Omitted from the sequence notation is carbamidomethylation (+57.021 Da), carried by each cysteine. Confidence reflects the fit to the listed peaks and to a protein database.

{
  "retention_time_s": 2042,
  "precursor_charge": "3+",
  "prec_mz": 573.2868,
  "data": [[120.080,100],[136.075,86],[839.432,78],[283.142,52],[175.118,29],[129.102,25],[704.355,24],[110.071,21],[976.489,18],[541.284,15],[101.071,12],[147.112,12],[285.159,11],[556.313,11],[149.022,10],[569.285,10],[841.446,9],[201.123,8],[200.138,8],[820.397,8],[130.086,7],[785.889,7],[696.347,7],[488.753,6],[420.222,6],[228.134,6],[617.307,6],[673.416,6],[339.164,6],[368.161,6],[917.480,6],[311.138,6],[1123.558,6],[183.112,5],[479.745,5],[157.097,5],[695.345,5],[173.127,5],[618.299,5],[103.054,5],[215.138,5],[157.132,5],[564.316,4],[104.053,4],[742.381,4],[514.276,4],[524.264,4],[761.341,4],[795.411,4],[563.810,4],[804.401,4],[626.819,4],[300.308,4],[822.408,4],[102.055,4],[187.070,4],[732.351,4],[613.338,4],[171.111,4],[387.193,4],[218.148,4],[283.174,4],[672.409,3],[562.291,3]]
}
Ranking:
1. FYGVQFHPEVTHTR	99%
Molecular formula: C80H112N22O21
Precursor error: +0.8 ppm
Share of listed intensity explained: 74%
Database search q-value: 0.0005
Assignments: 101.071 immonium Q; 102.055 immonium E; 110.071 immonium H; 120.080 immonium F; 129.102 internal-GV-CO; 136.075 immonium Y; 157.097 internal-GV; 173.127 internal-VT-CO; 175.118 y(1); 183.112 internal-VT-H2O; 200.138 internal-VQ-CO; 201.123 internal-VT; 228.134 internal-VQ; 283.142 a(2); 311.138 b(2); 368.161 b(3); 420.222 y(7)++; 479.745 y(8)-H2O++; 488.753 y(8)++; 514.276 y(4); 524.264 y(13)+++; 562.291 y(9)++; 613.338 y(5); 617.307 y(10)-H2O++; 695.345 y(12)-H2O++; 704.355 y(12)++; 742.381 y(6); 785.889 y(13)++; 822.408 y(7)-NH3; 839.432 y(7); 976.489 y(8); 1123.558 y(9)

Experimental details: Proteins were proteolysed with trypsin. The instrument used was Q Exactive HF-X.